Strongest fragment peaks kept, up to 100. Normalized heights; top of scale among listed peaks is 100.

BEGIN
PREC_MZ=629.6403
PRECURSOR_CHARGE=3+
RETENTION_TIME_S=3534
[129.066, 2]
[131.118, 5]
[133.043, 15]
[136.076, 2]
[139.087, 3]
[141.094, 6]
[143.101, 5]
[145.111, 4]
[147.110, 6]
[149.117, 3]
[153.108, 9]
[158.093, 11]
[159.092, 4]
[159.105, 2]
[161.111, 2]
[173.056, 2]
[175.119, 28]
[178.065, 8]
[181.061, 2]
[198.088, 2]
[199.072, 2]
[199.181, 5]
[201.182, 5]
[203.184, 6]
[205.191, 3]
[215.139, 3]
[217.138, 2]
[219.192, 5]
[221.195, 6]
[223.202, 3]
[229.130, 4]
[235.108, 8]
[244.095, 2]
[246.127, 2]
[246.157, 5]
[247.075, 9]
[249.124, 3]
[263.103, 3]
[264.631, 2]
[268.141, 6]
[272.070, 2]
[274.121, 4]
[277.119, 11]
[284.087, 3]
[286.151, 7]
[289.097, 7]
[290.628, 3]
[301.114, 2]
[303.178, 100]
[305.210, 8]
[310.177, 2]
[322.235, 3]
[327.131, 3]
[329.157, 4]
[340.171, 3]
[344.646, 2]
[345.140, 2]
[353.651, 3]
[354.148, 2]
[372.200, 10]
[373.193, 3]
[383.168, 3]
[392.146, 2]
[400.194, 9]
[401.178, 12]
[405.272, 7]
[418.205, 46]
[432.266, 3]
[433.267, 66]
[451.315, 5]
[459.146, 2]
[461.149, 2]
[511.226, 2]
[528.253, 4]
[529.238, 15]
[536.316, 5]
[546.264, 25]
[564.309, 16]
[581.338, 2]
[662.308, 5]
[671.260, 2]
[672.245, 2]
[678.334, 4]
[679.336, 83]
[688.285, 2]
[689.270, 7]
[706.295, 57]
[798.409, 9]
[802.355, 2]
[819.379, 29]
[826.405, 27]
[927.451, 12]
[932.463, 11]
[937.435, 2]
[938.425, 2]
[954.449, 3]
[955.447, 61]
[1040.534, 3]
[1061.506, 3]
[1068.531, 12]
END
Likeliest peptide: [+304.2054]-QMDFELLC[+57.0215]QN[+0.9840]GAR
Probability correct: 99%
Chemical formula: C72[13C]7H127N22[15N]O26S2; Error: +1.1 ppm; Order not fixed by the main ion series: none
Peak assignments: 129.07 [internal-GA]; 133.04 [immonium C(cam)]; 158.09 [y_1-NH3]; 173.06 [internal-N[+0.9840]G]; 175.12 [y_1]; 229.13 [y_2-NH3]; 235.11 [internal-DF-CO]; 244.10 [internal-QN[+0.9840]]; 246.13 [internal-LC[+57.0215]-CO]; 246.16 [y_2]; 247.08 [internal-MD]; 249.12 [internal-FE-CO]; 263.10 [internal-DF]; 274.12 [internal-LC[+57.0215]]; 277.12 [internal-FE]; 286.15 [y_3-NH3]; 289.10 [internal-C[+57.0215]Q]; 301.11 [internal-QN[+0.9840]G]; 303.18 [y_3]; 305.21 [whole tag]; 345.14 [y_6-NH3++]; 353.65 [y_6++]; 392.15 [internal-DFE]; 400.19 [y_4-H2O]; 401.18 [y_4-NH3]; 405.27 [a_1]; 418.21 [y_4]; 433.27 [b_1]; 461.15 [internal-C[+57.0215]QN[+0.9840]G]; 529.24 [y_5-NH3]; 536.32 [a_2]; 546.26 [y_5]; 564.31 [b_2]; 662.31 [y_11++]; 679.34 [b_3]; 689.27 [y_6-NH3]; 706.30 [y_6]; 798.41 [a_4]; 802.36 [y_7-NH3]; 819.38 [y_7]; 826.41 [b_4]; 927.45 [a_5]; 932.46 [y_8]; 937.44 [b_5-H2O]; 938.43 [b_5-NH3]; 955.45 [b_5]; 1040.53 [a_6]; 1061.51 [y_9]; 1068.53 [b_6]

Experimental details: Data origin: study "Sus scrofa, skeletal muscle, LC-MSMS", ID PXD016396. Derived from Sus scrofa domesticus. The sample: run type: fraction series; strain: Duroc x Landrace x Large White crossbred; material: longissimus dorsi skeletal muscle; multiplexed diets: control (1.31% lysine), lysine deficiency (0.83% lysine), lysine rescue, pooled reference; fraction: 12. The proteins were cleaved with trypsin. Fragmentation by HCD; spectra measured on Orbitrap Fusion.